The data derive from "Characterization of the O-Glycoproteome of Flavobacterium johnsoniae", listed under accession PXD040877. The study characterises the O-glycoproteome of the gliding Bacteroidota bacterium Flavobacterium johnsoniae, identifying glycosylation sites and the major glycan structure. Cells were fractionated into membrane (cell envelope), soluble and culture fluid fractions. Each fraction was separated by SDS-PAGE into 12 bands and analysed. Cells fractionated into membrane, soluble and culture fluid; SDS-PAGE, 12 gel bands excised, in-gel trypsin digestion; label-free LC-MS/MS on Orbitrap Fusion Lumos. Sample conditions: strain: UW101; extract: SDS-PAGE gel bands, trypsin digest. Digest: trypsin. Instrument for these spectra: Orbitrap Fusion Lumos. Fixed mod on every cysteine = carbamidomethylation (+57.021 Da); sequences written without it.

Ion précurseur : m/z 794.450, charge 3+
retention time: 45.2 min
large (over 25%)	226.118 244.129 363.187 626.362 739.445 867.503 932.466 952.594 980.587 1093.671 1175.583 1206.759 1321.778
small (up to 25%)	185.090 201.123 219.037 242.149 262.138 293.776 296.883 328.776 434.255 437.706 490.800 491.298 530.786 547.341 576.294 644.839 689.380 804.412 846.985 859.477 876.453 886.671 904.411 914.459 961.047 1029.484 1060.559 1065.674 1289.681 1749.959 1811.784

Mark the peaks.
932.466 y9+, 867.503 b7+, 980.587 b8+, 1093.671 b9+, 1321.778 b11+, 363.187 y3+, 1175.583 y11+, 739.445 b6+, 952.594 a8+, 1206.759 b10+, 626.362 b5+, 244.129 y2-H2O+, 262.138 y2+, 434.255 b7++, 1060.559 y10+, 1065.674 a9+, 846.985 b15++, 576.294 y5+, 689.380 y6+, 530.786 y10++, 547.341 b9++, 491.298 b8++ iso1, 804.412 y7+, 644.839 y12++, 914.459 y9-H2O+, 201.123 VT internal, 242.149 IQ internal, 490.800 b8++

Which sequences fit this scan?
1) LNREIIQLLLDKGADINVTDK 0.99

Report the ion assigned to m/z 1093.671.
The ion at m/z 1093.671 is b9+, corresponding to the first 9 residues (LNREIIQLL), charge 1+.

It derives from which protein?
Ankyrin (Fjoh_0898, A5FLJ0), residues 145 to 165.

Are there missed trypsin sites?
Cleavage was missed after R3 and K12, for a total of 2.

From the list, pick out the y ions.
y2, y3, y5, y6, y7, y9, y10, y11 and y12.